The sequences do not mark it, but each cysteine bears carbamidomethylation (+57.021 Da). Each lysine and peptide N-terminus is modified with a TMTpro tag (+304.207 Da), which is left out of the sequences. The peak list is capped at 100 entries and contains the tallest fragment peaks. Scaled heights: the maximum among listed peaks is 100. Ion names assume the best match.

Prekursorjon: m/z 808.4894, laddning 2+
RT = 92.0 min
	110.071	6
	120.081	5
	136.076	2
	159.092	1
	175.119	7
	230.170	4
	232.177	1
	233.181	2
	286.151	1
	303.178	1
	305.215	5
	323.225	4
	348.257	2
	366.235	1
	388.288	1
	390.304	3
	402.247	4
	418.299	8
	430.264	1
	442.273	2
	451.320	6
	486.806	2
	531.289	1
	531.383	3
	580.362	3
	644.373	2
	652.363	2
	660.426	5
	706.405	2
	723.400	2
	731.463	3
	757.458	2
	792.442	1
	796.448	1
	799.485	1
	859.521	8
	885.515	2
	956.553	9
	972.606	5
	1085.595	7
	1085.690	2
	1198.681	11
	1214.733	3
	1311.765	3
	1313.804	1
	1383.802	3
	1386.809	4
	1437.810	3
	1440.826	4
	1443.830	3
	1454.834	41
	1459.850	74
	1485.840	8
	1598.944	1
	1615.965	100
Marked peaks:
y1: 175.119
y2: 303.178
y3: 402.247
y4: 531.289
y5: 644.373
y6: 757.458
y7: 885.515
y8: 956.553
y9: 1085.595
y10: 1198.681
b1: 418.299
b2: 531.383
b3: 660.426
b4: 731.463
b5: 859.521
b6: 972.606
b7: 1085.690
b8: 1214.733
b9: 1313.804
y2-NH3: 286.151
a1: 390.304
precursor-H2O^2: 799.485
precursor: 1615.965
cleaved tag: 305.215
Peptide: LLEAQILEVQR, 99%
Mods: only the fixed ones
Explained intensity: 50%
Source protein: GRIP and coiled-coil domain-containing protein 2 (Gcc2, D3ZZL9)
Position in protein: 1075-1085
Protein's organism: Rattus norvegicus
Observed mass: 1614.964 Da

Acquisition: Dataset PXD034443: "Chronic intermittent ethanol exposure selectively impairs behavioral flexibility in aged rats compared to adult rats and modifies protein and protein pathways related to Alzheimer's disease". The biological source of the sample is Rattus norvegicus. Recorded for this sample: material: hippocampus; time: young adult (8 weeks old at start); tmt mix: ethanol gavage and water gavage rats; fraction: 4. Proteins were cut into peptides with trypsin. Note that the instrument was Q Exactive HF.